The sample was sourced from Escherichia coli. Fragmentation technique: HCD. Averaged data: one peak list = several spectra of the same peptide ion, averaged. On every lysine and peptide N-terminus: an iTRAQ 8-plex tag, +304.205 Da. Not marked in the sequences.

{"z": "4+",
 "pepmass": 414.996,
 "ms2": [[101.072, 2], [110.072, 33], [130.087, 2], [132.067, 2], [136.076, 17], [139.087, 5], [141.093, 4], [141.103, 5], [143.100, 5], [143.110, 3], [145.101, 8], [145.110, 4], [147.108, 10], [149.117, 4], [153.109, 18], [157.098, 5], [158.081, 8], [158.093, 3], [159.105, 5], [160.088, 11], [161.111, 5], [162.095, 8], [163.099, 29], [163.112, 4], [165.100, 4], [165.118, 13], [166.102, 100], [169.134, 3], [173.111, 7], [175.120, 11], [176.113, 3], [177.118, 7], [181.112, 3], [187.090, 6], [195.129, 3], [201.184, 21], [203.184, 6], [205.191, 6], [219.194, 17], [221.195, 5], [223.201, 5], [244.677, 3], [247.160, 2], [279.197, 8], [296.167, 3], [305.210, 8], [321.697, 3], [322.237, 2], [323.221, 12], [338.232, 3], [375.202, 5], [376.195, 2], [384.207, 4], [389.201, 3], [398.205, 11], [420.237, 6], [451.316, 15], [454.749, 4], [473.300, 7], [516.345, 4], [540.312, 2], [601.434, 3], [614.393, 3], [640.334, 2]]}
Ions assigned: 110.072 [H immonium]; 305.210 [whole tag]; 389.201 [b4-H2O 2+]; 398.205 [b4 2+]; 420.237 [b1]; 451.316 [y1]; 454.749 [b5 2+]; 640.334 [b3-H2O]
Proposed peptides: {"DHTHLALNK": 0.90}
Modifications: only the fixed ones | Calculated mass: 1655.9569 Da | Intensity explained: 15% | Backbone bonds with an ion: 4 of 8 | Taxon: Escherichia coli | Residues the ladder does not order: H2-H4, A6-N8